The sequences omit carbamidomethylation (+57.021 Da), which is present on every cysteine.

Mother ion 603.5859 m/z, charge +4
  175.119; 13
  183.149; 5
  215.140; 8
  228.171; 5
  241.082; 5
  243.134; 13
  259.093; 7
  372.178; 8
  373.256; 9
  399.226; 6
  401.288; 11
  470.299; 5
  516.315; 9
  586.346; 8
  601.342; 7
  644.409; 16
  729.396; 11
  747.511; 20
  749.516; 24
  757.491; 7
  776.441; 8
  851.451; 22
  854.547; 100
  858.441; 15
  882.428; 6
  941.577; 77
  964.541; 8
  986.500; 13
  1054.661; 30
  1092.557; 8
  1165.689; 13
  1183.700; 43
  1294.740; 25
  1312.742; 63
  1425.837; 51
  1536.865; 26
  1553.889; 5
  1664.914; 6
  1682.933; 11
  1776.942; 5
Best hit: VKLEMQEQLEELSPIKDLLR [confident]
Formula: C106H183N27O34S
Calculated mass: 2410.3141 Da
Observed mass: 2410.314 Da
Stretches of unproven order: V1-K2, L3-E4
Assignments: 175.119 is y1 | 215.140 is int. LE-CO | 228.171 is b2 | 241.082 is int. EE-H2O | 243.134 is int. LE | 259.093 is int. EE | 372.178 is int. LEE | 401.288 is y3 | 470.299 is b4 | 516.315 is y4 | 601.342 is b5 | 644.409 is y5 | 729.396 is b6 | 757.491 is y6 | 854.547 is y7 | 858.441 is b7 | 941.577 is y8 | 986.500 is b8 | 1054.661 is y9 | 1165.689 is y10-H2O | 1183.700 is y10 | 1294.740 is y11-H2O | 1312.742 is y11 | 1425.837 is y12 | 1536.865 is y13-NH3 | 1553.889 is y13 | 1664.914 is y14-H2O | 1682.933 is y14

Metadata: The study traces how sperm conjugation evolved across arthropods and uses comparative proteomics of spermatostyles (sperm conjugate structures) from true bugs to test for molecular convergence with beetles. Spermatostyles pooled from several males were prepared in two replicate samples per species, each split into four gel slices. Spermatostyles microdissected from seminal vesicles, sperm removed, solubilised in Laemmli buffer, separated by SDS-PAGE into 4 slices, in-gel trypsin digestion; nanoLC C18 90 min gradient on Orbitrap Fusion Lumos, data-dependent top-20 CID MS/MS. Experimental condition: organism: Cuerna striata; material: spermatostyles (pooled from several males); extract: SDS-PAGE gel slice, in-gel tryptic digest; fraction: gel slice 3. Proteins were proteolysed with trypsin. Run on Orbitrap Fusion Lumos.